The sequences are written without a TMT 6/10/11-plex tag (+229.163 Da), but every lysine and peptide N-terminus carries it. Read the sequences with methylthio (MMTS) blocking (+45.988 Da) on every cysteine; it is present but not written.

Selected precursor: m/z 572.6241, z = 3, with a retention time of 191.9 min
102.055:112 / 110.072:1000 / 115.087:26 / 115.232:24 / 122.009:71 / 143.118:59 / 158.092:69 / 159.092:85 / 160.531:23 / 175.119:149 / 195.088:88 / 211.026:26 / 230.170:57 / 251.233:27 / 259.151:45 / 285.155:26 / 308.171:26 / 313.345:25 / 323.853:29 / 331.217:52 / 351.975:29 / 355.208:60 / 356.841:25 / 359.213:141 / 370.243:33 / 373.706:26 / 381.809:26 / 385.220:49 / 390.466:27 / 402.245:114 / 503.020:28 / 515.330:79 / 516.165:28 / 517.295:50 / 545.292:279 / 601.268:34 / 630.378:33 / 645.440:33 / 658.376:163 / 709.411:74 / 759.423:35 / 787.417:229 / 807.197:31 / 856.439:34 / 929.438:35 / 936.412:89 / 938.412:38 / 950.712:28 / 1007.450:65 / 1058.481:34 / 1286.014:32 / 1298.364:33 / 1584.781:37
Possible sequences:
1. EWIECAHGIGGIR (99%)
Modified residues: only the fixed ones
Chemical formula: C72[13C]4H119N20[15N]O20S2
Theoretical neutral mass: 1714.8486 Da
Error: +1.1 ppm
Share of listed intensity explained: 79%
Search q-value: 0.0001
Source protein: NADH dehydrogenase [ubiquinone] iron-sulfur protein 5 (NDUFS5, G1TXG9)
Location: 39-51
Precursor neutral mass: 1714.850 Da
Order taken from the database: H7-G8, G10-I12
Ions assigned:
- imm(E), 102.055
- imm(H), 110.072
- y1-NH3, 158.092
- imm(W), 159.092
- y1, 175.119
- internal-HG, 195.088
- intact tag, 230.170
- internal-GIGG, 285.155
- internal-HGI, 308.171
- a1, 331.217
- y7(2+), 355.208
- b1, 359.213
- y4-NH3, 385.220
- y4, 402.245
- y5, 515.330
- a2, 517.295
- b2, 545.292
- b8(2+), 601.268
- a3, 630.378
- b3, 658.376
- y7, 709.411
- a4, 759.423
- b4, 787.417
- y9, 929.438
- b5, 936.412
- b6, 1007.450
- y10, 1058.481

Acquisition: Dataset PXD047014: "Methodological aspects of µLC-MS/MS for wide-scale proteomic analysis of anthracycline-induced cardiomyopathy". The analysed material came from Oryctolagus cuniculus. Sample conditions: strain: New Zealand White; material: left ventricular myocardium; tmt channels: daunorubicin-treated and saline control, 3 animals each. The protease used was trypsin. Data were collected with HCD fragmentation on Q Exactive.